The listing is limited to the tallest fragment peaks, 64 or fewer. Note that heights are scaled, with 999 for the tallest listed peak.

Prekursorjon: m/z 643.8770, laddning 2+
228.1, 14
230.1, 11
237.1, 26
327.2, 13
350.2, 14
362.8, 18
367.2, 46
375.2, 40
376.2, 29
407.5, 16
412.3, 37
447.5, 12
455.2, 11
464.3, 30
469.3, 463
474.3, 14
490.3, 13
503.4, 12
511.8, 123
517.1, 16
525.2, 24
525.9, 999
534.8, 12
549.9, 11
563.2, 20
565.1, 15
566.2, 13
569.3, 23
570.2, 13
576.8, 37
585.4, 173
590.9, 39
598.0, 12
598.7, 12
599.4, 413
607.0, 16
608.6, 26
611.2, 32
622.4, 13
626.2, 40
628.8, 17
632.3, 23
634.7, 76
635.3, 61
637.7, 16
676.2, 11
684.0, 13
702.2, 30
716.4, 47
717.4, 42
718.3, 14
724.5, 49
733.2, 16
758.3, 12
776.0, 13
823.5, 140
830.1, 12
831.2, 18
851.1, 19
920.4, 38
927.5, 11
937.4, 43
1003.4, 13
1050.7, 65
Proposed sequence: [+229.1629]-HPFLVNLFA [0.98]
Modified residues: a TMT 6/10/11-plex tag on the N-terminus
Formula: C61[13C]4H96N13[15N]O13
Monoisotopic mass: 1285.7386 Da
Explained intensity: 60%
Backbone bonds with an ion: 6 of 8
Protein match: Serine/threonine-protein kinase N2 (PKN2, Q16513)
Species: Homo sapiens
Precursor neutral mass: 1285.739 Da
Order taken from the database: P2-F3, V5-N6
Explained peaks:
237.1: y2+
367.2: b1+
469.3: b6++
525.9: b7++
599.4: b8++
611.2: b3+
724.5: b4+
823.5: y7+ or b5+
1050.7: b7+

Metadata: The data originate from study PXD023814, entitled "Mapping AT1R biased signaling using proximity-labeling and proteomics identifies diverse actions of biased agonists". Species of origin: Homo sapiens. Experimental condition: material: cells (streptavidin-enriched proximity-labeled proteins); genotype: doxycycline-inducible AT1R-APEX overexpression; extract: biotin-streptavidin enrichment; method: TMT multiplexed labeling, Orbitrap. Digestion protease: trypsin. Fragmentation: CID. The fragment scans are low resolution (about ±0.5 m/z).